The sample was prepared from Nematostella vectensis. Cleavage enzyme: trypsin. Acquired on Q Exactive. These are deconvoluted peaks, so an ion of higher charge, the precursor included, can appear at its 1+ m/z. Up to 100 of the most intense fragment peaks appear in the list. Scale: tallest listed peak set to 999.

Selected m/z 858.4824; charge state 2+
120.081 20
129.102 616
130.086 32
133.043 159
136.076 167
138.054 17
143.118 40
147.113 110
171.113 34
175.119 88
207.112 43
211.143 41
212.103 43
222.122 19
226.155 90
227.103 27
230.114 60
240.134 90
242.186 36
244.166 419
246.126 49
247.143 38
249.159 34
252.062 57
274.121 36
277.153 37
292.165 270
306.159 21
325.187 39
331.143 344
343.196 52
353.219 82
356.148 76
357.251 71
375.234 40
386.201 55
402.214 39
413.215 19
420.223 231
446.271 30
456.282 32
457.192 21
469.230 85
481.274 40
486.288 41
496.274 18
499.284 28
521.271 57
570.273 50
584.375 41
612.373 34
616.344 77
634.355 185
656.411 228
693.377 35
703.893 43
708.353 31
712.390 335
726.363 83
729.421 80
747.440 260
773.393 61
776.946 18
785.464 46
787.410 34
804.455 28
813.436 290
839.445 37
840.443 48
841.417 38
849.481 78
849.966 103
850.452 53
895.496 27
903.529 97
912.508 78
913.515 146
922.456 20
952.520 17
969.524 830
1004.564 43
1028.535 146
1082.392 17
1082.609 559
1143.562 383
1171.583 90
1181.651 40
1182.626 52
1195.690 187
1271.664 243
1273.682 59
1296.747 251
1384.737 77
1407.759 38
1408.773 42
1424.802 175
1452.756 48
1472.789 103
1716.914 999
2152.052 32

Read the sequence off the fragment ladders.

The precursor at m/z 858.4824, charge 2+, has a neutral mass of 1714.950 Da.

y series | from C-terminus | start H2O + H+ (19.018):
y1 147.113: +128.095 = K
y2 244.166: +97.053 = P
y3 357.251: +113.085 = L/I
y4 486.288: +129.037 = E
y6 712.390: +226.102 = a gap (could be E + P, in either order)
y7 813.436: +101.046 = T
y8 912.508: +99.072 = V
y9 969.524: +57.016 = G
y10 1082.609: +113.085 = L/I
y11 1195.690: +113.081 = L/I
y12 1296.747: +101.057 = T
y13 1424.802: +128.055 = Q
Last y ion to whole peptide (MH+): 291.16 = a gap (could be K + Y, in either order)

b series, N-terminal end first, starting from the mass of a proton (1.007):
b2 292.165: +291.158 = a gap (could be K + Y, in either order)
b3 420.223: +128.058 = Q
b4 521.271: +101.048 = T
b5 634.355: +113.084 = L/I
b6 747.440: +113.085 = L/I
b7 804.455: +57.015 = G
b8 903.529: +99.074 = V
b9 1004.564: +101.035 = T
b ion 1472.789: +468.225 = a gap that this step does not resolve
Going from the last b ion to the whole peptide (MH+ minus water): 225.16 = a gap (could be K + P, in either order)

Result: <291.158>QTLLGVT<226.102>ELPK, incomplete where a mass is shown. L = Leu or Ile.

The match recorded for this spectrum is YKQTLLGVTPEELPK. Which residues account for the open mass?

YK weighs 291.158, for the gap of 291.158.
PE weighs 226.095, for the gap of 226.102.
The peptide's calculated mass is 1714.951 Da.

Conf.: 99%
Peak labels:
* 129.102 = y1-H2O
* 130.086 = y1-NH3
* 136.076 = imm Y
* 143.118 = LG-CO internal
* 147.113 = y1
* 171.113 = LG internal
* 211.143 = LP internal
* 212.103 = QT-H2O internal
* 226.155 = y2-H2O
* 227.103 = PE internal
* 230.114 = QT internal
* 244.166 = y2
* 292.165 = b2
* 325.187 = QTL-H2O internal
* 343.196 = QTL internal
* 357.251 = y3
* 402.214 = b3-H2O
* 420.223 = b3
* 456.282 = QTLL internal
* 457.192 = TPEE internal
* 469.230 = PEEL internal
* 486.288 = y4
* 521.271 = b4
* 616.344 = b5-H2O
* 634.355 = b5
* 703.893 = y13-H2O 2+
* 712.390 = y6
* 729.421 = b6-H2O
* 747.440 = b6
* 776.946 = y14 2+
* 804.455 = b7
* 813.436 = y7
* 849.481 = p-H2O 2+
* 849.966 = p-NH3 2+
* 903.529 = b8
* 912.508 = y8
* 969.524 = y9
* 1004.564 = b9
* 1082.609 = y10
* 1195.690 = y11
* 1296.747 = y12
* 1407.759 = y13-NH3
* 1408.773 = y13-NH3 M+1
* 1424.802 = y13
* 1472.789 = b13